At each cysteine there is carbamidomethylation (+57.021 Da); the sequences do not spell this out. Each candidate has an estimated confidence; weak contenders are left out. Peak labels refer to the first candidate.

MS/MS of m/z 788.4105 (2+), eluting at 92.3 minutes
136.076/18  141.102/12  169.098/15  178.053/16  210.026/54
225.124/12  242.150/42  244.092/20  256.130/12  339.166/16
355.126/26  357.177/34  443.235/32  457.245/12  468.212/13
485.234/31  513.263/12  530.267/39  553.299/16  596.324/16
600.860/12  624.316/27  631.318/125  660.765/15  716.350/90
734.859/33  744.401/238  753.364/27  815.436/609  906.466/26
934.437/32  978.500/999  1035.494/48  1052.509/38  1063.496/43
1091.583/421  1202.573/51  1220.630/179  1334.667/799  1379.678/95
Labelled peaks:
m/z 443.235: y5
m/z 530.267: y6
m/z 631.318: y7
m/z 744.401: y8
m/z 815.436: y9
m/z 978.500: y10
m/z 1091.583: y11
m/z 1220.630: y12
m/z 1334.667: y13
m/z 242.150: b2
m/z 485.234: b4
m/z 225.124: b2-NH3
m/z 339.166: b3-NH3
m/z 468.212: b4-NH3
m/z 244.092: internal NE
m/z 357.177: internal NEL
m/z 136.076: immonium Y
Top candidate: LQNELYALTSGGGPR, probability 99%
Mods: none; Formula: C68H110N20O23; Calculated monoisotopic mass: 1574.8053 Da; Mass error: +0.7 ppm; Intensity explained: 83%; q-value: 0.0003; From protein: Uncharacterized protein (CHLRE_09g412850v5, A0A2K3DFR9); Taxon: Chlamydomonas reinhardtii; Residues the ladder does not order: L1-Q2, G11-R15

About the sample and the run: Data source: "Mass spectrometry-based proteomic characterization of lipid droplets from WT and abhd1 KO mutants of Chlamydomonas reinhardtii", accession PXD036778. Derived from Chlamydomonas reinhardtii. Recorded for this sample: material: isolated lipid droplets; treatment: nitrogen starvation; genotype: abhd1-1 knockout. The proteins were cleaved with trypsin. Which instrument? Q Exactive HF.